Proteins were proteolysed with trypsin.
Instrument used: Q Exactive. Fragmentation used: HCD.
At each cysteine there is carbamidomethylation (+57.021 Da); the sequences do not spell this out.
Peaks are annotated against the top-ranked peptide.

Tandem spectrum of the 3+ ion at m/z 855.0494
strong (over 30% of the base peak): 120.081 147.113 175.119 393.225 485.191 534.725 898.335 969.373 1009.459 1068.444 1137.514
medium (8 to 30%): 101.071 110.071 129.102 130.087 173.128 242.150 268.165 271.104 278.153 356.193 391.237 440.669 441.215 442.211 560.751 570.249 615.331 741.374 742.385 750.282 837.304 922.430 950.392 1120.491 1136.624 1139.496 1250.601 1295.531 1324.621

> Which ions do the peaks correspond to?
147.113: y1
278.153: y2
391.237: y3
615.331: y5
922.430: y7
1009.459: y8
1137.514: y9
1250.601: y10
898.335: b8
969.373: b9
485.191: b9 2+
1068.444: b10
534.725: b10 2+
570.249: b11 2+
129.102: y1-H2O
130.087: y1-NH3
1120.491: y9-NH3
560.751: y9-NH3 2+
440.669: b8-H2O 2+
1295.531: b13-H2O
242.150: int. LQ
101.071: immonium Q
110.071: immonium H
120.081: immonium F

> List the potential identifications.
(-17.03)-QTMSHDSQAVASSLQSCFSHLMK
How sure: 99%